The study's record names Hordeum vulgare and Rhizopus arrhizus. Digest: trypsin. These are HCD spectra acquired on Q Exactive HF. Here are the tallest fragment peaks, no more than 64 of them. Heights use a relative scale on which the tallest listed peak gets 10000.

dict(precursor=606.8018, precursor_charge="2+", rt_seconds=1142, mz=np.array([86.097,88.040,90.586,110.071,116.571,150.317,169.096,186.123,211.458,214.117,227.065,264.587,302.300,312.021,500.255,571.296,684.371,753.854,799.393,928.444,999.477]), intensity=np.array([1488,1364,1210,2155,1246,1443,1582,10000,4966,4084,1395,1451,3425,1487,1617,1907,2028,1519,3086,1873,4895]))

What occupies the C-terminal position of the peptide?
R, that is, arginine.

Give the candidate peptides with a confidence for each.
  NVAEDIANNPR, 0.99

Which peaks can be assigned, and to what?
* 186.123 = a2
* 999.477 = y9
* 214.117 = b2
* 799.393 = y7
* 684.371 = y6
* 571.296 = y5
* 928.444 = y8
* 500.255 = y4
* 86.097 = imm. L/I
* 88.040 = imm. D

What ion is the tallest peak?
The identity of the m/z 186.123 peak is a2: the first 2 residues (NV), charge 1+, minus CO.

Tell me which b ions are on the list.
b2.